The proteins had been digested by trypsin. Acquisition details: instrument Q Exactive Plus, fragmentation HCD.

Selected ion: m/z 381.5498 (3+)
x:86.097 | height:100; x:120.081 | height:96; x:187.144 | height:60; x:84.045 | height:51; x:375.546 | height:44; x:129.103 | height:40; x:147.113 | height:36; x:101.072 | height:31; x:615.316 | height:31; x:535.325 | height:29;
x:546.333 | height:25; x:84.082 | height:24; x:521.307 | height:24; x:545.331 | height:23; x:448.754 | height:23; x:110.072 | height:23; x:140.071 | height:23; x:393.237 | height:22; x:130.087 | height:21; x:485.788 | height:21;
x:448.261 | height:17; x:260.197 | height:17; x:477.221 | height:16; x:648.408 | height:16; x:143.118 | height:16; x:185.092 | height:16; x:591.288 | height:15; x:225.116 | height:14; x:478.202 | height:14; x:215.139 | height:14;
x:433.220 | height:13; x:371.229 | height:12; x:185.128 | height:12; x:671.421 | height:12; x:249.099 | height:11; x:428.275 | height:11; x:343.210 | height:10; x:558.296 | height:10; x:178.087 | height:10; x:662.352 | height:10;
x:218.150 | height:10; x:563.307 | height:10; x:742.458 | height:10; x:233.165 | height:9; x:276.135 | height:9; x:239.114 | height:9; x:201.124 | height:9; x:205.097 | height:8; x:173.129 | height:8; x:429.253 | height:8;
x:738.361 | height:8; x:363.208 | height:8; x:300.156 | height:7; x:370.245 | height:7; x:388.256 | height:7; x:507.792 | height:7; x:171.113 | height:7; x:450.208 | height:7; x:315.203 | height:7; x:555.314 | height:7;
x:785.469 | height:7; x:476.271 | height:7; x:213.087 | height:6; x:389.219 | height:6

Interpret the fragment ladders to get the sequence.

The neutral mass calculated from the precursor m/z 381.5498 and charge 3+ is 1141.628 Da.

y series, reading in from the C-terminus, initial value water plus a proton (19.018):
y1 147.113: +128.095 = K
y2 260.197: +113.084 = L/I
y3 388.256: +128.059 = Q
y4 535.325: +147.069 = F
y5 648.408: +113.083 = L/I
y6 785.469: +137.061 = H
Beyond the last y ion, up to the whole peptide (MH+): 357.17 = residues left unassigned

So far the sequence reads <gap 357.17>HLFQLK, with masses in place of the unread parts. L stands for leucine or isoleucine, which have the same mass.

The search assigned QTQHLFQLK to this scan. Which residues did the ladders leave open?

QTQ accounts for the 357.17 gap (calc. 357.165).
Total: 1141.624 Da calculated, 1141.628 Da from the precursor.

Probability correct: 99%
Fragment matches: 84.045 Imm-Q-NH3 | 84.082 Imm-K-NH3 | 86.097 Imm-L/I | 101.072 a1 | 110.072 Imm-H | 120.081 Imm-F | 129.103 y1-H2O | 130.087 y1-NH3 | 147.113 y1 | 213.087 b2-NH3 | 239.114 b4-H2O^2+ | 260.197 y2 | 276.135 internal-FQ | 370.245 y3-H2O | 371.229 y3-NH3 | 375.546 parent-H2O^3+ | 388.256 y3 | 389.219 internal-LFQ | 393.237 y6^2+ | 433.220 b7-H2O^2+ | 448.754 y7-NH3^2+ | 477.221 b4-H2O | 478.202 b4-NH3 | 507.792 y8^2+ | 535.325 y4 | 591.288 b5-NH3 | 648.408 y5 | 738.361 b6-NH3 | 785.469 y6